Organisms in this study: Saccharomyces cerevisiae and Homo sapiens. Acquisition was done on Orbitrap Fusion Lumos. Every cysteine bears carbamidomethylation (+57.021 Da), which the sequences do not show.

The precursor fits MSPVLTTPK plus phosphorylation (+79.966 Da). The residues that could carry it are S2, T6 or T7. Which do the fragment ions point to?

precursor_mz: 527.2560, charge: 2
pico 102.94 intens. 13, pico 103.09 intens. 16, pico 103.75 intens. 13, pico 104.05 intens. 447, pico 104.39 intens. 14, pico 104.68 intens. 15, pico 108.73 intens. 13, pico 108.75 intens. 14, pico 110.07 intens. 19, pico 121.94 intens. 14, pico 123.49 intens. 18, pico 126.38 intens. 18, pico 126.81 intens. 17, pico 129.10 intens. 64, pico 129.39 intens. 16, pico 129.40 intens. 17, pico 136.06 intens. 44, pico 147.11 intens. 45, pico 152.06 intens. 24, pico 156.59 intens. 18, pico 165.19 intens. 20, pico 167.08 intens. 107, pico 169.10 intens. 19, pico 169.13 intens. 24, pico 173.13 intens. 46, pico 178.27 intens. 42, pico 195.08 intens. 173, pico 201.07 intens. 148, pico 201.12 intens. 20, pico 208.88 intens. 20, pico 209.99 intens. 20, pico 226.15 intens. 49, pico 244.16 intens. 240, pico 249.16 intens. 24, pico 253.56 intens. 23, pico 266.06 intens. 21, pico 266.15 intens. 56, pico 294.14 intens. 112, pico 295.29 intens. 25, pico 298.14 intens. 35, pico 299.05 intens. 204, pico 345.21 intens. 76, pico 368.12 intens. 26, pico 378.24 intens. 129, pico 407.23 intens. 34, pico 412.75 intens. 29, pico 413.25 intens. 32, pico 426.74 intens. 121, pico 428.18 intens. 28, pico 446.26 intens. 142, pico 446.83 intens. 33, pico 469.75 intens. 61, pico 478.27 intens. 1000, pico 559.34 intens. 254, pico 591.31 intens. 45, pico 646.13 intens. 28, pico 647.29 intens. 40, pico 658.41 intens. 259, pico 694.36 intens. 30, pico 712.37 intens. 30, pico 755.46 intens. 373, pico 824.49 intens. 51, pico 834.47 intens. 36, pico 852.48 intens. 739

The modification must be on S2, not on T6, to fit y5+ at 559.34, y6+ at 658.41 and y7+ at 755.46. On the basis of y5+ at 559.34, y6+ at 658.41 and y7+ at 755.46, the site that fits is S2, not T7. It is on S2, making the peptide MS(+79.97)PVLTTPK.

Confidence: 99%
Annotation: 104.05 [imm. M]; 129.10 [y1-H2O+]; 147.11 [y1+]; 201.07 [b2-H3PO4+]; 226.15 [y2-H2O+]; 244.16 [y2+]; 299.05 [b2+]; 345.21 [y3+]; 378.24 [y7++]; 412.75 [y8-H3PO4++]; 446.26 [y4+]; 478.27 [precursor-H3PO4++]; 559.34 [y5+]; 658.41 [y6+]; 712.37 [b7-H3PO4+]; 755.46 [y7+]; 824.49 [y8-H3PO4+]